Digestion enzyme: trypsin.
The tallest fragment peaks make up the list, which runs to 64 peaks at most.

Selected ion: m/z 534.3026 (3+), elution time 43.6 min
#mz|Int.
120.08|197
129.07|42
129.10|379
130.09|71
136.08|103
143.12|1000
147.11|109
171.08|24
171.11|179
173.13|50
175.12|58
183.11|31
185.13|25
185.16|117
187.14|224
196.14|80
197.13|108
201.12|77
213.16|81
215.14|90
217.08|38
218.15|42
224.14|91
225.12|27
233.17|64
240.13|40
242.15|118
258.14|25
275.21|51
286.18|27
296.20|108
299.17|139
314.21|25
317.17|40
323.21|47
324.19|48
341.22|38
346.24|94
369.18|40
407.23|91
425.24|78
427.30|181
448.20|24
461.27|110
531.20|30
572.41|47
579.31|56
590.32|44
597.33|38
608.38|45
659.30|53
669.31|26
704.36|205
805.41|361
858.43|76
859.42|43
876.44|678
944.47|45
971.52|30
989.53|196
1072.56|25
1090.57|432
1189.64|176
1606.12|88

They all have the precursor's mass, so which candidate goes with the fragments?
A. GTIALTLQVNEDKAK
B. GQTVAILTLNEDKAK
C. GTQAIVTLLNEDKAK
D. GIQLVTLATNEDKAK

(D)

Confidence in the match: 99%
Interpreted peaks:
| m/z | ion |
|---|---|
| 143.12 | a(2) |
| 876.44 | y(8) |
| 1090.57 | y(10) |
| 129.10 | y(1)-H2O |
| 805.41 | y(7) |
| 187.14 | internal TL-CO |
| 704.36 | y(6) |
| 989.53 | y(9) |
| 171.11 | b(2) |
| 1189.64 | y(11) |
| 299.17 | b(3) |
| 242.15 | internal IQ |
| 185.16 | internal LV-CO |
| 461.27 | y(4) |
| 147.11 | y(1) |
| 197.13 | internal TL-H2O |
| 296.20 | internal LVT-H2O |
| 346.24 | y(3) |
| 215.14 | internal TL |
| 213.16 | internal LV |
| 201.12 | y(2)-NH3 |
| 858.43 | y(8)-H2O |
| 130.09 | y(1)-NH3 |
| 590.32 | y(5) |
| 859.42 | y(8)-NH3 |
| 218.15 | y(2) |
| 341.22 | internal QLV |
| 971.52 | y(9)-H2O |
| 286.18 | internal TLA |
| 185.13 | internal LA |
| 1072.56 | y(10)-H2O |
| 314.21 | internal LVT |